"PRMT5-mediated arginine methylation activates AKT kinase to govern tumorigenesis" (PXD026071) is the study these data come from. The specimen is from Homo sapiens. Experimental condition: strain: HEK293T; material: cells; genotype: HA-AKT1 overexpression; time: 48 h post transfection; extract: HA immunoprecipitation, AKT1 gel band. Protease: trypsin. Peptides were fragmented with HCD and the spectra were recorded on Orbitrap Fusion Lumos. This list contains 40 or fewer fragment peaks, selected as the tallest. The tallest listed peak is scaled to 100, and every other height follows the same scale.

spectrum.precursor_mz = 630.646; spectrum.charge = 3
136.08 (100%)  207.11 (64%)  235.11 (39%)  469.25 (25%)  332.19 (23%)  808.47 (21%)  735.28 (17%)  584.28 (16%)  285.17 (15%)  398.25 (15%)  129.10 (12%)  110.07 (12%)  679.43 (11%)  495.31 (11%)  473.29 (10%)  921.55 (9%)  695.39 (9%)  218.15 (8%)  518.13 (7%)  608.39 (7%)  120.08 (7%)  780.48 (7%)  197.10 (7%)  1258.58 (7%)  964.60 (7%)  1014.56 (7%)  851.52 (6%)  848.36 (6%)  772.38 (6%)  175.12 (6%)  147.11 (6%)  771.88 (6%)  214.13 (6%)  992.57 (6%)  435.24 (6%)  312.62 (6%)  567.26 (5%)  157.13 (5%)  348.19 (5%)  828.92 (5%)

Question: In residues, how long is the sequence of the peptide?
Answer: Number of residues: 17.

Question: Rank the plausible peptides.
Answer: YALAGRPLAELC(triox)DHNAK
P(correct): 90%
Alternative assignments: none found

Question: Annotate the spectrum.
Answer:
H immonium	110.07
y1-H2O	129.10
Y immonium	136.08
y1	147.11
a2	207.11
internal GR	214.13
y2	218.15
b2	235.11
internal AGR	285.17
y3	332.19
b3	348.19
internal LAGR	398.25
y4	469.25
internal C(triox)DHN	518.13
y5-NH3	567.26
y5	584.28
y6	735.28
y14++	771.88
y14++ iso1	772.38
y7	848.36
y11	1258.58